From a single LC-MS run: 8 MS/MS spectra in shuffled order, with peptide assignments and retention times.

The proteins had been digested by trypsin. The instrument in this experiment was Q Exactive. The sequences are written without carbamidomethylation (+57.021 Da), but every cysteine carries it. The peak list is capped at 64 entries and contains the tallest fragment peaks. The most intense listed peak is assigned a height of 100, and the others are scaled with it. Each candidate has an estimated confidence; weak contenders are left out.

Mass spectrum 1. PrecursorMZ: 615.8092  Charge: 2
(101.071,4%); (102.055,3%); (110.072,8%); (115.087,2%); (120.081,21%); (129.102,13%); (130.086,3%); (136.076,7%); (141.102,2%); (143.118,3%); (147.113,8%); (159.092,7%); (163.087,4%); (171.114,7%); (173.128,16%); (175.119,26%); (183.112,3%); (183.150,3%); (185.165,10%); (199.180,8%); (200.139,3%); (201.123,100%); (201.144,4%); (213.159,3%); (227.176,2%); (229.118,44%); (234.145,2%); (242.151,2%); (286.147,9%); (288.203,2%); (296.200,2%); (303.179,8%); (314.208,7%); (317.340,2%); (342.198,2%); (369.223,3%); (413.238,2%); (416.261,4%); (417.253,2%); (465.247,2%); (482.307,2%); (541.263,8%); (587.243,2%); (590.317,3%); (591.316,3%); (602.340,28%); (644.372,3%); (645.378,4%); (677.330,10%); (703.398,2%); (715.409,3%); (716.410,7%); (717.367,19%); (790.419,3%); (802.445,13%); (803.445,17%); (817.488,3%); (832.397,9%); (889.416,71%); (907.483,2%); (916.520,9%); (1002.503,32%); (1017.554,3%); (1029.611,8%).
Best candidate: DLLGDDWIQR
Confidence: probable
Runners-up: DILGDDWIQR (outside chance)
Fragment assignments (best match): 175.12 is y1; 303.18 is y2; 416.26 is y3; 602.34 is y4; 717.37 is y5; 832.40 is y6; 889.42 is y7; 1002.50 is y8; 229.12 is b2; 342.20 is b3; 286.15 is y2-NH3; 201.12 is a2; 314.21 is a3; 143.12 is LG-CO internal; 171.11 is LG internal; 199.18 is LL-CO internal; 227.18 is LL internal; 242.15 is IQ internal; 101.07 is immonium Q; 159.09 is immonium W
RT: 136.3 min

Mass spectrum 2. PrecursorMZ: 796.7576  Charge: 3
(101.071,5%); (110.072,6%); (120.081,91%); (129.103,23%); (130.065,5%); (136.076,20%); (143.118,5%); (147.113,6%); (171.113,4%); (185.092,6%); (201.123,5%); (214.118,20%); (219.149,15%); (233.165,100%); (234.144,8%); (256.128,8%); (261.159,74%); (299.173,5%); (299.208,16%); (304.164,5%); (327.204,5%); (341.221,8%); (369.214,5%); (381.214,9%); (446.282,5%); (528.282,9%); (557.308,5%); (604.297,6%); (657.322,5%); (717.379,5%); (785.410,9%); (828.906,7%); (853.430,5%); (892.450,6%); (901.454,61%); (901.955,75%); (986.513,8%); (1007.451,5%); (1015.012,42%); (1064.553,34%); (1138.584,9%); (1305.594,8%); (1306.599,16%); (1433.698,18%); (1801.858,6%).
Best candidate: IFVGGLPSALKEDEFKEFFSK
Confidence: secure
Fragment assignments: 147.11 is y1; 234.14 is y2; 381.21 is y3; 528.28 is y4; 657.32 is y5; 785.41 is y6; 1305.59 is y10; 1433.70 is y11; 901.45 is y15^2+; 986.51 is y17^2+; 1015.01 is y18^2+; 1064.55 is y19^2+; 261.16 is b2; 129.10 is y1-H2O; 256.13 is y4-NH3^2+; 892.45 is y15-H2O^2+; 233.17 is a2; 143.12 is GL-CO internal; 171.11 is GL internal; 185.09 is PS internal; 214.12 is VGG internal; 304.16 is FVG internal; 327.20 is VGGL internal; 369.21 is LPSA internal; 120.08 is immonium F; 901.96 is y15^2+ 13C
RT: 177.8 min

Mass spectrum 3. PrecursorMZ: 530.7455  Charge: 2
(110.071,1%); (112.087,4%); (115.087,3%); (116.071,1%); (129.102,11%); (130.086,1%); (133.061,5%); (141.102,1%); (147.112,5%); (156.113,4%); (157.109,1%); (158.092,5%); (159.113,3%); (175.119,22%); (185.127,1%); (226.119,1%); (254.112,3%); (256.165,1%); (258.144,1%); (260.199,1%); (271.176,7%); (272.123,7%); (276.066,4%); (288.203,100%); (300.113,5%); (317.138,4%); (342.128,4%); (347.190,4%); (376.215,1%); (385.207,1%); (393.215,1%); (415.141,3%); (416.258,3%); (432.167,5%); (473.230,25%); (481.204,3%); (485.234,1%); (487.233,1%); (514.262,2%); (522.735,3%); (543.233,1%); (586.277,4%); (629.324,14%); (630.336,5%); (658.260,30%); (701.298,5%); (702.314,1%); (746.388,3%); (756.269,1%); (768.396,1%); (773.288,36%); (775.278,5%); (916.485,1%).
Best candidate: DCRPEDLR
Confidence: secure
Fragment assignments: 175.12 is y1; 288.20 is y2; 629.32 is y5; 393.22 is y6^2+; 473.23 is y7^2+; 276.07 is b2; 432.17 is b3; 658.26 is b5; 773.29 is b6; 157.11 is y1-H2O; 158.09 is y1-NH3; 271.18 is y2-NH3; 514.26 is y4-H2O; 768.40 is y6-NH3; 415.14 is b3-NH3; 756.27 is b6-NH3; 317.14 is CR internal; 342.13 is PED internal; 543.23 is CRPE internal; 112.09 is immonium R-NH3
RT: 34.1 min

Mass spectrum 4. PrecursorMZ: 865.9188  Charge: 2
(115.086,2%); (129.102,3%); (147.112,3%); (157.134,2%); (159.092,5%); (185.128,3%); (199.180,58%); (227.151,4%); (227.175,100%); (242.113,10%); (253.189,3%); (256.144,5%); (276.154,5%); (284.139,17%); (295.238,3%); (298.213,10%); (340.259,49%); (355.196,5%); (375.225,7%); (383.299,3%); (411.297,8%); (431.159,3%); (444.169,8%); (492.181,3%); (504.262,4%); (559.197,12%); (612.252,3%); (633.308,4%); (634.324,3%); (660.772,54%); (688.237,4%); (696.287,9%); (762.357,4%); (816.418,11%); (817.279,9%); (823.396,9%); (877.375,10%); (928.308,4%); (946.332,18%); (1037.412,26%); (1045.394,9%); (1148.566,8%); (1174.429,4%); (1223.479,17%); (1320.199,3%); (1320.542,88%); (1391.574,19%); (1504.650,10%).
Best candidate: LILAPWCDEEEVEK
Confidence: secure
Fragment assignments: 147.11 is y1; 276.15 is y2; 375.23 is y3; 504.26 is y4; 633.31 is y5; 762.36 is y6; 877.38 is y7; 1037.41 is y8; 1223.48 is y9; 612.25 is y9^2+; 1320.54 is y10; 660.77 is y10^2+; 1391.57 is y11; 696.29 is y11^2+; 1504.65 is y12; 227.18 is b2; 340.26 is b3; 411.30 is b4; 129.10 is y1-H2O; 199.18 is a2; 383.30 is a4; 157.13 is LA-CO internal; 185.13 is LA internal; 256.14 is PW-CO internal; 284.14 is PW internal; 298.21 is ILA internal; 444.17 is PWC internal; 559.20 is PWCD internal; 688.24 is PWCDE internal; 817.28 is PWCDEE internal; 159.09 is immonium W
RT: 139.8 min

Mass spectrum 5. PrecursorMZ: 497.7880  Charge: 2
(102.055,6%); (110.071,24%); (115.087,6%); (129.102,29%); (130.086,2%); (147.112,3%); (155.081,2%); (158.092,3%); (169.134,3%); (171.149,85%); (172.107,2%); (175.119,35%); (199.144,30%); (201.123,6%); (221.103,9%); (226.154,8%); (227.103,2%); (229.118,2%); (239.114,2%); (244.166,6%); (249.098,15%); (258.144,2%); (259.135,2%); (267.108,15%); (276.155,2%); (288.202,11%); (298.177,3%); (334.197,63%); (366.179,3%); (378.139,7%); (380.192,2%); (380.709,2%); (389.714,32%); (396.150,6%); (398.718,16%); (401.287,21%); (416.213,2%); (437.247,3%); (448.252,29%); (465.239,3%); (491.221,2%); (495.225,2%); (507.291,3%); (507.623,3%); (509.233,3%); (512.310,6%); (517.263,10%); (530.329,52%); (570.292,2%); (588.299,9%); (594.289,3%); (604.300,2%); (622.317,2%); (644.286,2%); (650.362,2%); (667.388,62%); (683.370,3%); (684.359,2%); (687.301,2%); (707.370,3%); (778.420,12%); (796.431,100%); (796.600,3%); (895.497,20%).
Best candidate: VVEHEIIR
Confidence: secure
Fragment assignments: 175.12 is y1; 288.20 is y2; 401.29 is y3; 530.33 is y4; 667.39 is y5; 334.20 is y5^2+; 796.43 is y6; 398.72 is y6^2+; 895.50 is y7; 448.25 is y7^2+; 199.14 is b2; 594.29 is b5; 707.37 is b6; 158.09 is y1-NH3; 650.36 is y5-NH3; 778.42 is y6-H2O; 389.71 is y6-H2O^2+; 171.15 is a2; 201.12 is VE-CO internal; 229.12 is VE internal; 239.11 is EH-CO internal; 249.10 is EH-H2O internal; 267.11 is EH internal; 366.18 is VEH internal; 378.14 is EHE-H2O internal; 380.19 is HEI internal; 396.15 is EHE internal; 509.23 is EHEI internal; 102.06 is immonium E; 110.07 is immonium H
RT: 36.6 min

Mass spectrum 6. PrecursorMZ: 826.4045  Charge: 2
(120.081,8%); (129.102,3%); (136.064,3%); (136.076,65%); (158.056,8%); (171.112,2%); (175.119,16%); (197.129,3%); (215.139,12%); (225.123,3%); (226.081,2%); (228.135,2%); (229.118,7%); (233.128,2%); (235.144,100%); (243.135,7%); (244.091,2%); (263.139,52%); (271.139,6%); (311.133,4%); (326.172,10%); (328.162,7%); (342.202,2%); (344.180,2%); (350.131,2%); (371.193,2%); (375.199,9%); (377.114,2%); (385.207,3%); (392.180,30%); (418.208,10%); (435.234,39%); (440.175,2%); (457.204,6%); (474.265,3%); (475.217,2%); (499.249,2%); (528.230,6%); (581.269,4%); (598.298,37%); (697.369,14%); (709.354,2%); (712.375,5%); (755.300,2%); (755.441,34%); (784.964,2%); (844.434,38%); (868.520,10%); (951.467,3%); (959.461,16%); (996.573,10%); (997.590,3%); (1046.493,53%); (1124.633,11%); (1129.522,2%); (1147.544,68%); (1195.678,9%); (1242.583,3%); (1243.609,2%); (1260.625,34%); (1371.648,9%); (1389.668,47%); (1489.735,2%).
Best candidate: YVELTADYVYPYR
Confidence: secure
Fragment assignments: 175.12 is y1; 435.23 is y3; 598.30 is y4; 697.37 is y5; 1046.49 is y8; 1147.54 is y9; 1260.63 is y10; 1389.67 is y11; 263.14 is b2; 392.18 is b3; 418.21 is y3-NH3; 581.27 is y4-NH3; 1129.52 is y9-H2O; 1243.61 is y10-NH3; 1371.65 is y11-H2O; 235.14 is a2; 197.13 is LT-H2O internal; 215.14 is LT internal; 225.12 is EL-H2O internal; 229.12 is VE internal; 243.14 is EL internal; 326.17 is ELT-H2O internal; 342.20 is VEL internal; 344.18 is ELT internal; 136.08 is immonium Y
RT: 145.9 min

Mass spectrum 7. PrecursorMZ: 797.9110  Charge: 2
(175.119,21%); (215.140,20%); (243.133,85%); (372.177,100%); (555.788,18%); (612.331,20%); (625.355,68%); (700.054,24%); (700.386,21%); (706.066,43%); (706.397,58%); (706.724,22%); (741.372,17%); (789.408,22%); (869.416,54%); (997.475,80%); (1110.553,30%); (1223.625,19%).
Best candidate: IEELLQEDHNAKR
Confidence: secure
Fragment assignments: 175.12 is y1; 625.36 is y5; 869.42 is y7; 997.48 is y8; 1110.55 is y9; 555.79 is y9^2+; 1223.63 is y10; 612.33 is y10^2+; 741.37 is y12^2+; 243.13 is b2; 372.18 is b3; 215.14 is a2; 789.41 is precursor-NH3^2+
RT: 46.9 min

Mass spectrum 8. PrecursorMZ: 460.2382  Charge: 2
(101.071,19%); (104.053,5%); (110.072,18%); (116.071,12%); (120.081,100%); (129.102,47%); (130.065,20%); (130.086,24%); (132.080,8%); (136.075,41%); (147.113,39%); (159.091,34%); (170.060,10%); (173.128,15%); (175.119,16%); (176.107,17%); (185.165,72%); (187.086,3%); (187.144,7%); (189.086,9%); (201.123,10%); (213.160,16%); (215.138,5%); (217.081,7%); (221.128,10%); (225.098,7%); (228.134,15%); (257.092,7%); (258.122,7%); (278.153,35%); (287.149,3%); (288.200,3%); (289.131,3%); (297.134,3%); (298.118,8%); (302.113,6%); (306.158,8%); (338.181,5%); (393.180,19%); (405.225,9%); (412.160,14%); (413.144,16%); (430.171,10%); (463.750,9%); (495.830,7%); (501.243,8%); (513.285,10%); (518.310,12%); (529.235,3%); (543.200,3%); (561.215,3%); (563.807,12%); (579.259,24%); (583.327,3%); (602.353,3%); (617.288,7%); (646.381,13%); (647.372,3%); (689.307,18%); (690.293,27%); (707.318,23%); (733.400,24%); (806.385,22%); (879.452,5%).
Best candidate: IVQWDMK
Confidence: secure
Fragment assignments: 147.11 is y1; 278.15 is y2; 393.18 is y3; 579.26 is y4; 707.32 is y5; 806.39 is y6; 213.16 is b2; 129.10 is y1-H2O; 130.09 is y1-NH3; 689.31 is y5-H2O; 690.29 is y5-NH3; 185.17 is a2; 430.17 is QWD internal; 561.22 is QWDM internal; 101.07 is immonium Q; 104.05 is immonium M; 159.09 is immonium W
RT: 75.2 min